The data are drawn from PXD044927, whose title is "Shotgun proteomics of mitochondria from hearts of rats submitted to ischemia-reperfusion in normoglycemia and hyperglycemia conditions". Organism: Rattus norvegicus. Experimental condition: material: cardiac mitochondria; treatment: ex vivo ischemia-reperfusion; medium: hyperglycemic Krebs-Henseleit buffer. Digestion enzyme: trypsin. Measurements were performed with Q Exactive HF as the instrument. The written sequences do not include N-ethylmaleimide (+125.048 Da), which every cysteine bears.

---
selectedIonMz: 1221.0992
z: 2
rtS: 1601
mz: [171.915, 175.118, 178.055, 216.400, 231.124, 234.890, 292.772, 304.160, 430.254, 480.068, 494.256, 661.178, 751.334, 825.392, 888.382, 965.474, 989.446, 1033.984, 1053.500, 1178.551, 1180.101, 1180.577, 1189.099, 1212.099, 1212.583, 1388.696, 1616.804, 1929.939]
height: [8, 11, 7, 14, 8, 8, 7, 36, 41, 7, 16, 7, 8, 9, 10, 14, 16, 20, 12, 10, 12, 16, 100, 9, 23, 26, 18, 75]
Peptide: VM[Oxidation]KHPTDLDASKITHGQFDER
Est. probability: 0.90
Chemical formula: C104H165N31O35S
Monoisotopic mass: 2440.1805 Da
Bond coverage: 9 of 20
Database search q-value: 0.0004
Order not fixed by the main ion series: V1-K3, P5-D7, L8-D9, A10-I13, G16-D19
Interpreted peaks: y1 175.118; y2 304.160; b4-H2O 494.256; y6 751.334; b7 825.392; y7 888.382; y17^2+ 965.474; y8 989.446; y18^2+ 1033.984; b9 1053.500; prec-CH4SO^2+ 1189.099; prec-H2O^2+ 1212.099; prec-NH3^2+ 1212.583; y12 1388.696; y14 1616.804; y17 1929.939